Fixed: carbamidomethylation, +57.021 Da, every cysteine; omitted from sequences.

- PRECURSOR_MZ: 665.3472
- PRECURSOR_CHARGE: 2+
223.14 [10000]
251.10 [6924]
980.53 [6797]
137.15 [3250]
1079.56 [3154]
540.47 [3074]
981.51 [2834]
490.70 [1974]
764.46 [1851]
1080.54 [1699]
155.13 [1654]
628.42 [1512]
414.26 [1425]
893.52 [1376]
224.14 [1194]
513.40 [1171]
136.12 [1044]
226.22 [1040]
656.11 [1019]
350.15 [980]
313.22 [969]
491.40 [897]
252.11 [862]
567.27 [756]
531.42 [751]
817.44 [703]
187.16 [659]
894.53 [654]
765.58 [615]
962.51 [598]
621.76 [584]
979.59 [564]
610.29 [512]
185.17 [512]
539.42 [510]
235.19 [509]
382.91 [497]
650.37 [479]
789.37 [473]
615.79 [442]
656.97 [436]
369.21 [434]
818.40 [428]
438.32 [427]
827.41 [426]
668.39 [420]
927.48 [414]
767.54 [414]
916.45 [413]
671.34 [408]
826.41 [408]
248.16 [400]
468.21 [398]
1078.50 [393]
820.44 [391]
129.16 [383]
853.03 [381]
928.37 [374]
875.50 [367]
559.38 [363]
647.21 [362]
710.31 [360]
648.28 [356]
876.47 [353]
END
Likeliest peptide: SYVSEK(+8)DVTSAK(+8)
ID confidence: 0.99
Runners-up: none in contention
PTMs: a heavy SILAC label on K6 and a heavy SILAC label on K12 | Elemental formula: C44[13C]12H92N10[15N]4O22 | Mass error: +0.3 ppm | Matched intensity: 76% | Backbone bonds with an ion: 10 of 11 | Observed mass: 1328.680 Da | Residues the ladder does not order: S1-Y2
Identified fragments: 136.12 imm Y, 137.15 y1-H2O, 155.13 y1, 223.14 a2, 226.22 y2, 251.10 b2, 313.22 y3, 350.15 b3, 382.91 y7^2, 414.26 y4, 490.70 y9^2, 513.40 y5, 540.47 y10^2, 610.29 y6-H2O, 628.42 y6, 764.46 y7, 765.58 y7 isotope, 789.37 a7, 817.44 b7, 818.40 b7 isotope, 875.50 y8-H2O, 893.52 y8, 894.53 y8 isotope, 916.45 b8, 962.51 y9-H2O, 980.53 y9, 981.51 y9 isotope, 1079.56 y10, 1080.54 y10 isotope

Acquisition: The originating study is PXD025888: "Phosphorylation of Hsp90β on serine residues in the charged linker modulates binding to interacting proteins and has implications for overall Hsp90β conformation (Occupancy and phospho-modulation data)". The sample was taken from Homo sapiens. Data were collected on Orbitrap Fusion. Fragment tolerance: 0.5 m/z.